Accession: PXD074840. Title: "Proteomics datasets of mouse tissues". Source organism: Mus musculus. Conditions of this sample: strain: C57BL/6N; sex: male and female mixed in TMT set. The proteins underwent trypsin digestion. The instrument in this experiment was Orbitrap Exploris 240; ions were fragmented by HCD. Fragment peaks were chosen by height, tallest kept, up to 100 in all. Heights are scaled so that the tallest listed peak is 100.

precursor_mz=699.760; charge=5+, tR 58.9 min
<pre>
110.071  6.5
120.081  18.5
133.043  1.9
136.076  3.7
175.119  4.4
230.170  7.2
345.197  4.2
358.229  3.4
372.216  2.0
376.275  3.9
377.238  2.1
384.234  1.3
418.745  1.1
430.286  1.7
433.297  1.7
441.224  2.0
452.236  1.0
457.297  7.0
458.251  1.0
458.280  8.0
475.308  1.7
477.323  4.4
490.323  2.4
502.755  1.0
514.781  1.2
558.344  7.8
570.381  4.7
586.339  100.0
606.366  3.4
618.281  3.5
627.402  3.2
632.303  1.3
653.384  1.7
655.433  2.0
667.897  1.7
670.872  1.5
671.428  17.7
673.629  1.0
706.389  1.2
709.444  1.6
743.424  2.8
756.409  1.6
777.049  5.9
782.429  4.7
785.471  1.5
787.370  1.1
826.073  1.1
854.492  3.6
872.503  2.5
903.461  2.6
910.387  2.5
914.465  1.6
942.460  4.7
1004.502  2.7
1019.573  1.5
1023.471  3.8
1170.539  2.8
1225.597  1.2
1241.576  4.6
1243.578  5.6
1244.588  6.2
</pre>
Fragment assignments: {"immonium F": 120.081, "cleaved tag": 230.170, "b(2)": 457.297, "immonium H": 110.071, "y(15) 3+": 777.049, "b(3)": 570.381, "y(2)": 477.323, "y(1)": 376.275, "immonium Y": 136.076, "b(7)-H2O": 854.492, "y(3)": 606.366, "b(1)": 358.229, "b(4)": 627.402, "y(4)": 743.424, "y(6)": 1004.502, "y(5)": 903.461, "b(7)": 872.503, "y(4) 2+": 372.216, "immonium C(cam)": 133.043, "PK[TMT6plex]GED internal": 756.409, "b(6)": 785.471, "b(8)": 1019.573, "y(8) 2+": 632.303, "y(10) 2+": 787.370, "y(16) 3+": 826.073, "y(6) 2+": 502.755, "y(5) 2+": 452.236}
Candidate peptides:
  [TMT6plex]-QVIGTGSFFPK[TMT6plex]GEDFYC[Carbamidomethyl]VTC[Carbamidomethyl]HETK[TMT6plex] 99%
Elemental formula: C149[13C]12H243N34[15N]3O45S2; Calculated mass: 3493.7619 Da; Intensity explained: 32%; Bonds covered: 16 of 23; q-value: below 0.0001; Organism: Mus musculus
Probably mixed in: [TMT6plex]-FLYEC[Carbamidomethyl]PWR [z=2] - y(1) 175.119, y(3) 458.251, b(2) 490.323, y(4) 618.281, b(3) 653.384, b(4) 782.429, y(6) 910.387, b(5) 942.460, y(7) 1023.471, b(7) 1225.597